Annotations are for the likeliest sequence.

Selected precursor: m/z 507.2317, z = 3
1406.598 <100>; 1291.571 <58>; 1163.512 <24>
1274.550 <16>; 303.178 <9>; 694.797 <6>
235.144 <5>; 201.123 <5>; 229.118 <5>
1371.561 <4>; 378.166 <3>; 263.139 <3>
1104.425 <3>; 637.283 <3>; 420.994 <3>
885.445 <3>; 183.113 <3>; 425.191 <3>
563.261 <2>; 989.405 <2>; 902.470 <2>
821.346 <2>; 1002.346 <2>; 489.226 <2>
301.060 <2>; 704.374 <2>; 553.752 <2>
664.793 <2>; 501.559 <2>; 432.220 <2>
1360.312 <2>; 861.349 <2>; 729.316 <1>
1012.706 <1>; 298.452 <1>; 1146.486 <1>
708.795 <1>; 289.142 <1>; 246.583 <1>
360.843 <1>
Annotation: y11 at 1406.598; y10 at 1291.571; y9 at 1163.512; y10-NH3 at 1274.550; y2 at 303.178; y11-H2O++ at 694.797; a2 at 201.123; b2 at 229.118; y10-H2O++ at 637.283; y4 at 563.261; y6 at 821.346; y7++ at 489.226; y8++ at 553.752; precursor-NH3+++ at 501.559; y3 at 432.220; y9-NH3 at 1146.486
Peptide: IDQGEREEMEQR
ID confidence: 99%
Modified residues: none
Backbone bonds with an ion: 9 of 11
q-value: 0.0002
Protein match: rRNA biogenesis protein RRP36 (RRP36, Q12481)
Location: 204-215
Organism: Saccharomyces cerevisiae
Residues the ladder does not order: Q11-R12

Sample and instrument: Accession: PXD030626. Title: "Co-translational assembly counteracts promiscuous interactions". Sample origin: Saccharomyces cerevisiae. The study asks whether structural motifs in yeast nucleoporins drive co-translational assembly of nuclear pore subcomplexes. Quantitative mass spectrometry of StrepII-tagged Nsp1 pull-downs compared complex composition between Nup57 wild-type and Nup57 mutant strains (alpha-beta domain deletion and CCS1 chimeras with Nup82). The sample: material: affinity pull-down eluate. The digest was prepared with trypsin. Which instrument? Orbitrap Fusion Lumos. Charge deconvolution was applied to those fragments whose charge was readable.